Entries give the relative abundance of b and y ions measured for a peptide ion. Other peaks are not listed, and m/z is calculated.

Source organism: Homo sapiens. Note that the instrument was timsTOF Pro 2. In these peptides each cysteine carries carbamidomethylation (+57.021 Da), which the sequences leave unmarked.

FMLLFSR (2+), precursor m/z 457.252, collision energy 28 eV
(409.219, 100) = y3
(505.284, 27) = b4
(522.303, 26) = y4
(635.388, 58) = y5
(766.428, 47) = y6

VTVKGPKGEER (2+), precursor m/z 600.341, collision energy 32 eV
(485.308, 66) = b5
(715.373, 56) = y6
(772.395, 41) = y7
(900.490, 100) = y8
(1025.563, 39) = b10

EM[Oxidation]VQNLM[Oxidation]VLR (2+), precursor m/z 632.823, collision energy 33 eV
(277.085, 60) = b2
(288.203, 51) = y2
(376.154, 32) = b3
(387.271, 56) = y3
(504.212, 34) = b4
(534.307, 56) = y4
(647.391, 50) = y5
(761.434, 100) = y6
(878.375, 46) = b7
(889.492, 78) = y7
(988.561, 56) = y8
(1135.596, 21) = y9

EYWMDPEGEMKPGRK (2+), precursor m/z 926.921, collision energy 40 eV
(293.113, 61) = b2
(457.288, 45) = y4
(725.260, 100) = b5
(951.355, 32) = b7
(1128.583, 40) = y10
(1137.419, 13) = b9
(1243.610, 34) = y11
(1268.460, 45) = b10
(1396.555, 42) = b11